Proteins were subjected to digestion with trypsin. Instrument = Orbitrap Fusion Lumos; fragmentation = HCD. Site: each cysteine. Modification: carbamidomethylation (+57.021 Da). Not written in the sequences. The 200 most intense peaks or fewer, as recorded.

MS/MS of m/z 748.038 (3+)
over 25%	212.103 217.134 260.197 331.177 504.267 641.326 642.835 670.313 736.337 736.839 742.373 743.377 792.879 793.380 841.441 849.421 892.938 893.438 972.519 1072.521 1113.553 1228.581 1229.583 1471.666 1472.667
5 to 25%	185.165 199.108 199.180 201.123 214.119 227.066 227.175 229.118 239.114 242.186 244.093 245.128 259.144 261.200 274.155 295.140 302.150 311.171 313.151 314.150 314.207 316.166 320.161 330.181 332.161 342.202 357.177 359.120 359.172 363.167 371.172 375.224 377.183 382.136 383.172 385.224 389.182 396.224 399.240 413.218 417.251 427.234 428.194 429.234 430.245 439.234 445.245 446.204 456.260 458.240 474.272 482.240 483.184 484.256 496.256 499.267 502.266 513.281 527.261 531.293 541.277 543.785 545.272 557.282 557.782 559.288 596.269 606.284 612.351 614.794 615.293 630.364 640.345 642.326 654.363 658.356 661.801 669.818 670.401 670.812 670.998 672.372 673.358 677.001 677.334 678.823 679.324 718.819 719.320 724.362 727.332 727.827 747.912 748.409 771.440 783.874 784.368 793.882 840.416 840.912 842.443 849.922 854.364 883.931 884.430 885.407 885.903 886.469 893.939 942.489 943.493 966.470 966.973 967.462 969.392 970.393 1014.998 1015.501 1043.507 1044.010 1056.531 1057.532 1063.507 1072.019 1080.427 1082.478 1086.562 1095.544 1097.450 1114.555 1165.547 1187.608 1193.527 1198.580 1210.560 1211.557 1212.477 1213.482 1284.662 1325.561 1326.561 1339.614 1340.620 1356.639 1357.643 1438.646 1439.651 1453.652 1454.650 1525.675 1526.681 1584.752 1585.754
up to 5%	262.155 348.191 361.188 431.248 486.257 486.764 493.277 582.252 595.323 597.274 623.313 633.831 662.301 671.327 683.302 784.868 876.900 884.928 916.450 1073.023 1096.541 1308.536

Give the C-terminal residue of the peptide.
It is lysine (K).

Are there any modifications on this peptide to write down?
Yes. To report: deamidation on N11.

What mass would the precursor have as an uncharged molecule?
Subtract 1.00728 from the m/z and multiply the result by 3: 2241.092 Da.

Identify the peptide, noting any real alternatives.
VGGPFSLIDQN[+0.9840]GNTVTHEDLK - 99%

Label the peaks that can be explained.
internal-LI-CO at 199.180, internal-SL at 201.123, internal-GGP at 212.103, b3 at 214.119, internal-PF-CO at 217.134, internal-LI at 227.175, internal-ID at 229.118, internal-TH at 239.114, y2-H2O at 242.186, internal-DQ at 244.093, internal-PF at 245.128, y2 at 260.197, y2 isotope at 261.200, internal-GPF at 302.150, b4 at 311.171, internal-PFS-H2O at 314.150, internal-SLI at 314.207, internal-FSL-H2O at 330.181, internal-PFS at 332.161, internal-LID at 342.202, internal-FSL at 348.191, internal-IDQ at 357.177, internal-DQN[+0.9840] at 359.120, internal-GGPF at 359.172, y3 at 375.224, internal-HED at 382.136, internal-GPFS at 389.182, internal-SLID at 429.234, a5 at 430.245, a5 isotope at 431.248, internal-PFSL at 445.245, b5 at 458.240, internal-THED at 483.184, y4-H2O at 486.257, y4 at 504.267, b6-H2O at 527.261, b6 at 545.272, y10 2+ at 557.282, y10 2+ isotope at 557.782, y11-NH3 2+ at 606.284, y11 2+ at 614.794, y11 2+ isotope at 615.293, y5-H2O at 623.313, a7 at 630.364, b7-H2O at 640.345, y5 at 641.326, y5 isotope at 642.326, b7 at 658.356, y12-H2O 2+ at 669.818, y12-NH3 2+ at 670.313, y12-NH3 2+ isotope at 670.812, internal-PFSLID at 673.358, y18 3+ at 677.001, y18 3+ isotope at 677.334, y12 2+ at 678.823, y12 2+ isotope at 679.324, y6-H2O at 724.362, y13-H2O 2+ at 727.332, y13-NH3 2+ at 727.827, y13 2+ at 736.337, y13 2+ isotope at 736.839, y6 at 742.373, y6 isotope at 743.377, b8 at 771.440, y14-H2O 2+ at 783.874, y14 2+ at 792.879, y14 2+ isotope at 793.380, y14 2+ 2nd isotope at 793.882, y15-H2O 2+ at 840.416, y15-H2O 2+ isotope at 840.912, y7 at 841.441, y7 isotope at 842.443, y15 2+ at 849.421, y15 2+ isotope at 849.922, y16-H2O 2+ at 883.931, y16-NH3 2+ at 884.430, y16-NH3 2+ isotope at 884.928, b9 at 886.469, y16 2+ at 892.938, y16 2+ isotope at 893.438, y16 2+ 2nd isotope at 893.939, y8 at 942.489, y8 isotope at 943.493, y17 2+ at 966.470, y17 2+ isotope at 966.973, y18 2+ at 1014.998, y18 2+ isotope at 1015.501, y19 2+ at 1043.507, y19 2+ isotope at 1044.010, y9 at 1056.531, y9 isotope at 1057.532, y20-NH3 2+ at 1063.507, y20 2+ at 1072.019, y20 2+ isotope at 1072.521, y20 2+ 2nd isotope at 1073.023, y10-H2O at 1095.544, y10-H2O isotope at 1096.541, y10 at 1113.553, y10 isotope at 1114.555, y11-H2O at 1210.560, y11-NH3 at 1211.557, y11 at 1228.581, y11 isotope at 1229.583, y12-NH3 at 1339.614, y12-NH3 isotope at 1340.620, y12 at 1356.639, y12 isotope at 1357.643, y13-H2O at 1453.652, y13-H2O isotope at 1454.650, y13 at 1471.666, y13 isotope at 1472.667, y14 at 1584.752, y14 isotope at 1585.754